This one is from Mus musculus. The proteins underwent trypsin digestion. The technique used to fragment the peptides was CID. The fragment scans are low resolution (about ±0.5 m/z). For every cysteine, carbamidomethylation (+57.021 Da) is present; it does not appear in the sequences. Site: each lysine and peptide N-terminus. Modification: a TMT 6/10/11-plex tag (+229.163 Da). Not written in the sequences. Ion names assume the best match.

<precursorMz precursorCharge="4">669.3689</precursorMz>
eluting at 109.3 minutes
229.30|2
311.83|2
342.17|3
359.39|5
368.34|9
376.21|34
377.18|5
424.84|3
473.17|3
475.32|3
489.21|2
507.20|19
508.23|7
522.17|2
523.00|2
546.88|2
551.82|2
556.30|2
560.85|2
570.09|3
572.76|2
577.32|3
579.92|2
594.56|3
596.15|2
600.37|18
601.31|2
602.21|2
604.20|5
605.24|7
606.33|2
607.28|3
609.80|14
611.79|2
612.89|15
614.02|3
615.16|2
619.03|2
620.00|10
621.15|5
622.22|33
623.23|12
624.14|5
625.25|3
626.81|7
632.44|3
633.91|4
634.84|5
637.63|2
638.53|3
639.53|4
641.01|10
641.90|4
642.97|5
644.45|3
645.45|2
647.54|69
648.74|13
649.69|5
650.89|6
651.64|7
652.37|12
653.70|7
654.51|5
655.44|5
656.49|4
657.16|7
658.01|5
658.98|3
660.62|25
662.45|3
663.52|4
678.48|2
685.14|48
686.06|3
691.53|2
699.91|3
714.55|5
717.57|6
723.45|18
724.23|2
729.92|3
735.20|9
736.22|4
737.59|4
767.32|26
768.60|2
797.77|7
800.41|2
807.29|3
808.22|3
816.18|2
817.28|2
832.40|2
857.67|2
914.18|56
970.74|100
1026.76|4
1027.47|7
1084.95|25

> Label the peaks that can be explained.
376.21 is y1 +K, 507.20 is y2 +M, 622.22 is y3 +D, 735.20 is y4 +I, 368.34 is y4^2, 970.74 is b15^2, 605.24 is y3-NH3, 914.18 is b14^2 or y14^2, 1084.95 is y17^2 or b17^2, 508.23 is y2 13C, 606.33 is y3-NH3 13C, 623.23 is y3 13C, 736.22 is y4 13C

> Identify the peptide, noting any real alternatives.
  FENVQTLTDAIHDIIIDMK [0.99]

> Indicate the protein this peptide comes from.
Phosphatidylinositide phosphatase SAC2 (Inpp5f, Q8CDA1), residues 419 to 437.